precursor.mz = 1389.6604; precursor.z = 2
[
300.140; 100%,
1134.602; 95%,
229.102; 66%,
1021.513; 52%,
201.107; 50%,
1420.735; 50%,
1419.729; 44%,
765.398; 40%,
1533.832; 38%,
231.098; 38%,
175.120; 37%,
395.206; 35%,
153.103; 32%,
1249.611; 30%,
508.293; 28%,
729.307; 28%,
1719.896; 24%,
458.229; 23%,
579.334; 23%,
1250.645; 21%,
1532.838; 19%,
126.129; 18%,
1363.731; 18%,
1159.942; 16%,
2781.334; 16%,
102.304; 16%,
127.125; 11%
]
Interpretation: TEPMAWNETADLGLDIGAQGEALGYR 0.90
PTMs: none | Explained intensity: 76% | Bonds covered: 11 of 25 | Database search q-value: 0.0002 | Source protein: Catenin beta-1 (Ctnnb1, Q02248) | Position in protein: 685-710 | Organism: Mus musculus | Order not fixed by the main ion series: T1-E2, P3-D11, G13-L14, G17-Q19, G20-E21, G24-Y25
Explained peaks: int. PMA = 300.14, y11 = 1134.60, int. PM = 229.10, y10 = 1021.51, int. PM-28 = 201.11, y14 13C = 1420.74, y14 = 1419.73, y7 = 765.40, b2 = 231.10, y1 = 175.12, y3 = 395.21, y12 = 1249.61, y4 = 508.29, int. PMAWNE = 729.31, y5 = 579.33, y15 = 1532.84

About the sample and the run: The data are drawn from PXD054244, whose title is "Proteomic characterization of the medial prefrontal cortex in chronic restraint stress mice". Derived from Mus musculus. The sample: material: medial prefrontal cortex. Protease: trypsin. What were the spectra measured on? Orbitrap Fusion Lumos.